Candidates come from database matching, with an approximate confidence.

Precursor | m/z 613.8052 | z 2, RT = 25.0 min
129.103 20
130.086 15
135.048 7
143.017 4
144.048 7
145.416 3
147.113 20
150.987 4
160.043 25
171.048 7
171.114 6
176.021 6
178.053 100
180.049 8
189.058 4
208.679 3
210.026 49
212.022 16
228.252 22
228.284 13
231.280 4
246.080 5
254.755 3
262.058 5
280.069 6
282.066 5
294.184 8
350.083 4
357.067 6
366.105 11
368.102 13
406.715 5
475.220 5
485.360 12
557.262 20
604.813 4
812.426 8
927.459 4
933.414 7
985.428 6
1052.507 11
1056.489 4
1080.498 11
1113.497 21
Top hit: IGEDTRSSSFK
Match confidence: 0.99
Mods: none
Elemental formula: C51H83N15O20
Theoretical neutral mass: 1225.5939 Da
Precursor error: +1.6 ppm
Neutral mass: 1225.596 Da
Residues whose order the peaks leave open: T5-S9
Annotation:
- y1-H2O+, 129.103
- y1-NH3+, 130.086
- y1+, 147.113
- b2+, 171.114
- y2+, 294.184
- y7++, 406.715
- y10++, 557.262
- y7+, 812.426
- y8+, 927.459
- b9+, 933.414
- a10+, 1052.507
- y9+, 1056.489
- b10+, 1080.498
- y10+, 1113.497

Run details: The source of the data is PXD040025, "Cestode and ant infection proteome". Species sampled: Temnothorax nylanderi. Peptides were produced with trypsin as the protease. Tandem mass spectra were obtained on Q Exactive HF by means of HCD fragmentation.